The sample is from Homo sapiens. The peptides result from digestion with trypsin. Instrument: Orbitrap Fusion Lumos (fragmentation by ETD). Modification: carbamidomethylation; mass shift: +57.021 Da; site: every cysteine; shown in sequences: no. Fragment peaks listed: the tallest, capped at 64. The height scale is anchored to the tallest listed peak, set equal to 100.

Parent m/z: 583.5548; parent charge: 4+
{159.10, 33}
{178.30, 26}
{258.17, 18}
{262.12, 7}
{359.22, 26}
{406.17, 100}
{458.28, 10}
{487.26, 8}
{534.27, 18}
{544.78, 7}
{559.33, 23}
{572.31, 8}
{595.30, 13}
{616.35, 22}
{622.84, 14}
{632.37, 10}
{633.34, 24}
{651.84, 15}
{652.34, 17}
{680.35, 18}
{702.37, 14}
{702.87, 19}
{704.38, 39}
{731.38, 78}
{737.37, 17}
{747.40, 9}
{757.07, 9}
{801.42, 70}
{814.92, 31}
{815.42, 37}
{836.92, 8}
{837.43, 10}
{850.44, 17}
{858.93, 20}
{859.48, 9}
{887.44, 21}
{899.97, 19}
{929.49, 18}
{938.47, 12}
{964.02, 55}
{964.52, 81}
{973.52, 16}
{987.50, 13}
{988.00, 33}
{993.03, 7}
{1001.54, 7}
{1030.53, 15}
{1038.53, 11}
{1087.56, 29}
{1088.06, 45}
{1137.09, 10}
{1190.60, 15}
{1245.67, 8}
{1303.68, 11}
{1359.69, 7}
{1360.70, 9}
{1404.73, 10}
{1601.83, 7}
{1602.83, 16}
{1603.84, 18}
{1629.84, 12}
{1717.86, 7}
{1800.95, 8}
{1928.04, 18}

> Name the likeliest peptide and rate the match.
* M[Oxidation]PSGKVAQPTITDNKDGTVTVR: 98%

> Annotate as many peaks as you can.
632.37 -> y6, 747.40 -> y7, 159.10 -> z1, 258.17 -> z2, 359.22 -> z3, 458.28 -> z4, 559.33 -> z5, 616.35 -> z6, 731.38 -> z7, 859.48 -> z8, 973.52 -> z9, 487.26 -> z9^2, 544.78 -> z10^2, 595.30 -> z11^2, 651.84 -> z12^2, 702.37 -> z13^2, 814.92 -> z15^2, 850.44 -> z16^2, 899.97 -> z17^2, 964.02 -> z18^2, 262.12 -> c2, 406.17 -> c4, 534.27 -> c5, 633.34 -> c6, 704.38 -> c7, 929.49 -> c9, 1030.53 -> c10, 572.31 -> c11^2, 622.84 -> c12^2, 1359.69 -> c13, 680.35 -> c13^2, 737.37 -> c14^2, 1601.83 -> c15, 801.42 -> c15^2, 858.93 -> c16^2, 887.44 -> c17^2, 987.50 -> c19^2, 1087.56 -> c21^2, 1190.60 -> z11+1, 1303.68 -> z12+1, 1404.73 -> z13+1, 1629.84 -> z15+1, 1928.04 -> z18+1, 652.34 -> z12^2 iso1, 702.87 -> z13^2 iso1, 815.42 -> z15^2 iso1, 964.52 -> z18^2 iso1, 1088.06 -> c21^2 iso1, 1360.70 -> c13 iso1

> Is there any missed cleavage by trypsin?
2 left uncut: after K5 and K15.

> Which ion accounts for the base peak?
mz=406.17; ion=c4; description=the first 4 residues (MPSG), charge 1+